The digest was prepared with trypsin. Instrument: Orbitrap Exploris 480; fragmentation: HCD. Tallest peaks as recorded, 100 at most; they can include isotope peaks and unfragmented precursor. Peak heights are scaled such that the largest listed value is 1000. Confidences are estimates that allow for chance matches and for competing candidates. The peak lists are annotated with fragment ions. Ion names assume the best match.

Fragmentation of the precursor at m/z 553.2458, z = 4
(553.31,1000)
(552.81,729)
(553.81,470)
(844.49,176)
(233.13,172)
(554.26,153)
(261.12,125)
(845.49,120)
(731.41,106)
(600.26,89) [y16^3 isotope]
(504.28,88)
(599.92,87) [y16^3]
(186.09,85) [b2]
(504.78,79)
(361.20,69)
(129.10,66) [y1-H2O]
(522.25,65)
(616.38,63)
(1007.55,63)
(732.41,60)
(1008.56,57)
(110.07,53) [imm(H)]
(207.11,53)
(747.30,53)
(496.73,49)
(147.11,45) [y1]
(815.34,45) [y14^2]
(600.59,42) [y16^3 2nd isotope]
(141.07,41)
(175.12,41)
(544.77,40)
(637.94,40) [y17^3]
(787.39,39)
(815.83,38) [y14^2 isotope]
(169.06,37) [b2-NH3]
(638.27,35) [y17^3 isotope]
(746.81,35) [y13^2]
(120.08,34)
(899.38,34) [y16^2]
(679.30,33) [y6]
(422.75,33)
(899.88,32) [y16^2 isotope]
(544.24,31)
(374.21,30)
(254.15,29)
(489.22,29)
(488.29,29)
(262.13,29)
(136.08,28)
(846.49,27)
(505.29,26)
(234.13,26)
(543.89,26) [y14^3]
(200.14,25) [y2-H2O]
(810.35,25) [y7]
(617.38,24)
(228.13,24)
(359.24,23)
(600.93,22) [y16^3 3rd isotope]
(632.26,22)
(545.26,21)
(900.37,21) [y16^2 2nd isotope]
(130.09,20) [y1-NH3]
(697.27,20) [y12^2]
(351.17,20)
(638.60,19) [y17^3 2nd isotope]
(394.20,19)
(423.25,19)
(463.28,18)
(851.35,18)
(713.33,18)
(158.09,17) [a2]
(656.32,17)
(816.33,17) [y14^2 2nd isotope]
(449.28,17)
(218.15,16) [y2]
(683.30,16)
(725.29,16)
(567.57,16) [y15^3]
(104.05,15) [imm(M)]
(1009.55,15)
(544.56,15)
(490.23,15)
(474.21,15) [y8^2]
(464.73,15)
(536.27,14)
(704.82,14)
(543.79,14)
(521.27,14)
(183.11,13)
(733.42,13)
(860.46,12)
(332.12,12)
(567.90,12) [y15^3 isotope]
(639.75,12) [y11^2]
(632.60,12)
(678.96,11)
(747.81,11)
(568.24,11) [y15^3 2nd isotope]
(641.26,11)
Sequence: ANINPAHVDSEDHMESNMAK (confident, 99%)
Chemical formula: C89H140N28O34S2
Theoretical neutral mass: 2208.9528 Da
Bonds covered: 13 of 19
From protein: Elongation factor Ts (tsf, A0A415MTS2)
Position in protein: 226-245
Organism: Bacteroides intestinalis
Residues the ladder does not order: A1-N2, S10-D12, E15-M18